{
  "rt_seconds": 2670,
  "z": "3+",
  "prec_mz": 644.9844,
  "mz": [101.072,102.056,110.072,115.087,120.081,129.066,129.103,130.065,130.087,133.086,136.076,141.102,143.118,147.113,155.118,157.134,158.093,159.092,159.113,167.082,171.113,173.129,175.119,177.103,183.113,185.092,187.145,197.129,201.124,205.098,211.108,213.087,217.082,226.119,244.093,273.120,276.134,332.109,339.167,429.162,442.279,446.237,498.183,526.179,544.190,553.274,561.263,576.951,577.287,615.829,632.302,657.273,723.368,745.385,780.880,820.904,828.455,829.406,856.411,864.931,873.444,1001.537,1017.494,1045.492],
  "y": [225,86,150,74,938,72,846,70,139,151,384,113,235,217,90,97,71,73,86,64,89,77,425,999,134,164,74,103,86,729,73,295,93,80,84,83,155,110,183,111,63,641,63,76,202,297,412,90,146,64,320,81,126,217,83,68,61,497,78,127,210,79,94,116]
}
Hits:
1) GFAPDTDDLKQLAN[+0.9840]GVDR 99%
Modifications: deamidation on N14
Elemental formula: C82H129N23O31
Calculated monoisotopic mass: 1931.9225 Da
Precursor error: +4.6 ppm
Explained intensity: 65%
From protein: Complement C3 (C3, P01024)
Order taken from the database: G1-F2, T6-L9, G15-D17
Assigned peaks: y1 +R = 175.119, y4 +GVD = 446.237, y5 +N[+0.9840] = 561.263, y6 +A = 632.302, y7 +L = 745.385, y8 +Q = 873.444, y9 +K = 1001.537, y13++ = 723.368, y14++ +D = 780.880, y15++ +P = 829.406, y15+++ = 553.274, y16++ +A = 864.931, y16+++ = 576.951, b2 +GF = 205.098, b3 +A = 276.134, y1-NH3 = 158.093, y2-NH3 = 273.120, y8-NH3 = 856.411, a2 = 177.103, int PD-CO = 185.092, int PD = 213.087, int DT = 217.082, int AN[+0.9840]G = 244.093, int DTD = 332.109, int PDTD = 429.162, int PDTDD = 544.190, int PDTDDL = 657.273, immonium Q = 101.072, immonium F = 120.081, y16+++ isotope = 577.287

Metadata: Derived from Homo sapiens. MS/MS fragmentation: HCD.